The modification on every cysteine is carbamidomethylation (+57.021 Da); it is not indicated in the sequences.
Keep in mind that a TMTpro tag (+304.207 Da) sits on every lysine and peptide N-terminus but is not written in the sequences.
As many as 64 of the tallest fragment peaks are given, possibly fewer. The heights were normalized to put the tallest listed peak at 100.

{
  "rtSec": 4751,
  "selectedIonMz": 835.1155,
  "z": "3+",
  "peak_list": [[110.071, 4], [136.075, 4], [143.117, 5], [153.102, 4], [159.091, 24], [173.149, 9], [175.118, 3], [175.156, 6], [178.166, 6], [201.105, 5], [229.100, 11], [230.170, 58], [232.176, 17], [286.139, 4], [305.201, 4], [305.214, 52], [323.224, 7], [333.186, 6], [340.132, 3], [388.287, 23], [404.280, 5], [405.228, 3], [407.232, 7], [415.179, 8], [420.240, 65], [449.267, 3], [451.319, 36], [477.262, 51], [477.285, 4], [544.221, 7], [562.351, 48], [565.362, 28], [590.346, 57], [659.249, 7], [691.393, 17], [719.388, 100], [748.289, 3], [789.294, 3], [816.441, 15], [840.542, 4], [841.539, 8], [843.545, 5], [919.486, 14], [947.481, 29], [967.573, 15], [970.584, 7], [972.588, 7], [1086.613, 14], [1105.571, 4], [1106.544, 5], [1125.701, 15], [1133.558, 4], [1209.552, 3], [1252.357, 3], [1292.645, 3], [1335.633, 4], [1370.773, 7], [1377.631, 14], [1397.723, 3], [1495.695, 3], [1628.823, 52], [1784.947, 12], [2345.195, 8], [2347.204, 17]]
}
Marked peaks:
451.319: y1
565.362: y2
1370.773: y6
1784.947: y9
420.240: b1
477.262: b2
590.346: b3
719.388: b4
816.441: b5
947.481: b6
1133.558: b7
1377.631: b9
449.267: a2
562.351: a3
691.393: a4
919.486: a6
1105.571: a7
201.105: internal PM-CO
229.100: internal PM
415.179: internal PMW
544.221: internal EPMW
659.249: internal PMWED
159.091: immonium W
305.214: cleaved tag
Best match: DGIEPMWEDEKNK
How sure: 0.99
Modifications: only the fixed ones; Calculated mass: 2502.3246 Da; Precursor error: +0.0 ppm; Bond coverage: 10 of 12; Protein match: Eukaryotic translation initiation factor 4E (Eif4e, P63073); Precursor neutral mass: 2502.325 Da

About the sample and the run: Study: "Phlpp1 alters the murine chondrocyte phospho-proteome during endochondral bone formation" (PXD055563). Sample species: Mus musculus. Experimental condition: material: chondrocytes; extract: total protein (unenriched); fraction: 09. The protease here was trypsin. These spectra were measured on Orbitrap Fusion Lumos.